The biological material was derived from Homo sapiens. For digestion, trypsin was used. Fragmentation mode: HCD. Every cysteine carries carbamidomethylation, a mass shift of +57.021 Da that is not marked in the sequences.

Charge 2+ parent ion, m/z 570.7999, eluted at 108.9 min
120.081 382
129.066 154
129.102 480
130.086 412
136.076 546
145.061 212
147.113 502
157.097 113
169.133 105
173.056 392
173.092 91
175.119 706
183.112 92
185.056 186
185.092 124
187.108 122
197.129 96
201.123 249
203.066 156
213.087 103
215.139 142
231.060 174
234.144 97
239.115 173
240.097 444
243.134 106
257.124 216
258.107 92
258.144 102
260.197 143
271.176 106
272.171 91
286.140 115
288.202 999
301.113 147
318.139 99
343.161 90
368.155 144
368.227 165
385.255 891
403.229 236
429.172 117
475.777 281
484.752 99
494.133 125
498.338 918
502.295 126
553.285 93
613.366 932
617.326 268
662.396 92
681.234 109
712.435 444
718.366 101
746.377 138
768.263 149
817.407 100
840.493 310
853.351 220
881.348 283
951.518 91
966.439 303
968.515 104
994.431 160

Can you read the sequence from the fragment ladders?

Charge 2+ and m/z 570.7999 put the neutral mass of the precursor at 1139.585 Da.

y-ion series, C-terminus onward, starting at 19.018 (water plus a proton):
y1 175.119: +156.101 = R
y2 288.202: +113.083 = L/I
y3 385.255: +97.053 = P
y4 498.338: +113.083 = L/I
y5 613.366: +115.028 = D
y6 712.435: +99.069 = V
y7 840.493: +128.058 = Q
What remains between the final y ion and the whole peptide (MH+)? 300.10 = a gap that this step does not resolve

Here is the b series, read from the N-terminus and starting from a proton (1.007):
b ion 173.056: +172.049 = maybe D + G; order not shown
b ion 301.113: +128.057 = Q
b ion 429.172: +128.059 = Q

Putting the steps together: (172.049 Da)QQVDLPLR. This is not a full sequence. L is written for L/I.

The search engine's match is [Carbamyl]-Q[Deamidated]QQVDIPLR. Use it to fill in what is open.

[Carbamyl]-Q[Deamidated] accounts for the 172.049 gap (calc. 172.048).
Whole peptide: calculated 1139.593 Da, measured 1139.585.

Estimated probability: 0.85
Could also be: [Carbamyl]-QQ[Deamidated]QVDIPLR, probability 0.15
Assignments under the best match:
145.061,a1
173.056,b1
175.119,y1
257.124,int(QQ)
271.176,y2-NH3
288.202,y2
301.113,b2
343.161,int(QVD)
368.227,y3-NH3
385.255,y3
429.172,b3
475.777,y8-H2O^2
498.338,y4
613.366,y5
712.435,y6
840.493,y7
951.518,y8-NH3